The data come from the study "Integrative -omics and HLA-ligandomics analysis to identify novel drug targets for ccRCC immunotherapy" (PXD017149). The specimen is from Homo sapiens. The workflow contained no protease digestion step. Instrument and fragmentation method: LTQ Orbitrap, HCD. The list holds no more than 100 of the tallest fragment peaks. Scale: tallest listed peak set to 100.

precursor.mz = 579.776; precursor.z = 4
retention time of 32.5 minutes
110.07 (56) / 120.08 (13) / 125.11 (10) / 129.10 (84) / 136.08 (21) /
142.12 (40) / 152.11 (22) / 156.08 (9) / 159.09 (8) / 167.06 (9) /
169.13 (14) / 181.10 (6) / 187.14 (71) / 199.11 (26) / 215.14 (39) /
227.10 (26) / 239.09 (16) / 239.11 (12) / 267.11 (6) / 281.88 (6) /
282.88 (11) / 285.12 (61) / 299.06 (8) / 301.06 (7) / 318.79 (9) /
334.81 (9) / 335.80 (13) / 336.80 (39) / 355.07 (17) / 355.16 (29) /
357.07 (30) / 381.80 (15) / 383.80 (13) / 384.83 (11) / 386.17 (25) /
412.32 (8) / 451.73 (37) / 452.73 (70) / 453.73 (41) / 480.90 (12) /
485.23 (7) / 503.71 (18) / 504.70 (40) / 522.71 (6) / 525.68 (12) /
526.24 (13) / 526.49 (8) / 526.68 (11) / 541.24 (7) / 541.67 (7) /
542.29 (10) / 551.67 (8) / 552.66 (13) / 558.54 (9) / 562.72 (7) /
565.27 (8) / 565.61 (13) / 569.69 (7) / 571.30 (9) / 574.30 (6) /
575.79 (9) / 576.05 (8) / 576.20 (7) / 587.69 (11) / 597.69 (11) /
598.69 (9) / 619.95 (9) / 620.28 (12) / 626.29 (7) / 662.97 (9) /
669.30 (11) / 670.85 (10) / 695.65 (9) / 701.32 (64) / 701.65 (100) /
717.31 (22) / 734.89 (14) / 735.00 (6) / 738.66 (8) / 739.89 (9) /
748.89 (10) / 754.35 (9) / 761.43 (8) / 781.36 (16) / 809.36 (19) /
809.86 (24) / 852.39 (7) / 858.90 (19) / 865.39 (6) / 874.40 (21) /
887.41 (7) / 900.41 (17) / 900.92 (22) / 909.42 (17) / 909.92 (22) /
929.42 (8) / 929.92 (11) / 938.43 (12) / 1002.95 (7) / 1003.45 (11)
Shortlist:
#1 LTPEQWKSHRSYSCQVTHE - 0.99
Modified residues: none
Chemical formula: C100H150N30O32S
Calculated mass: 2315.0753 Da
Backbone bonds with an ion: 10 of 18
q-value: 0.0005
Observed mass: 2315.075 Da
Stretches of unproven order: S8-Q15, H18-E19
Peaks accounted for: 110.07 is immonium H, 136.08 is immonium Y, 159.09 is immonium W, 187.14 is a(2), 215.14 is b(2), 267.11 is y(2)-H2O, 285.12 is y(2), 355.16 is internal PEQ, 386.17 is y(3), 485.23 is y(4), 526.24 is y(17) 4+, 526.49 is y(17) 4+ isotope, 541.24 is internal PEQW, 701.32 is y(17) 3+, 701.65 is y(17) 3+ isotope, 717.31 is y(12) 2+, 735.00 is y(18) 3+, 781.36 is y(13) 2+, 865.39 is y(14)-H2O 2+, 874.40 is y(14) 2+, 929.42 is y(15)-H2O 2+, 929.92 is y(15)-NH3 2+, 938.43 is y(15) 2+, 1002.95 is y(16) 2+, 1003.45 is y(16) 2+ isotope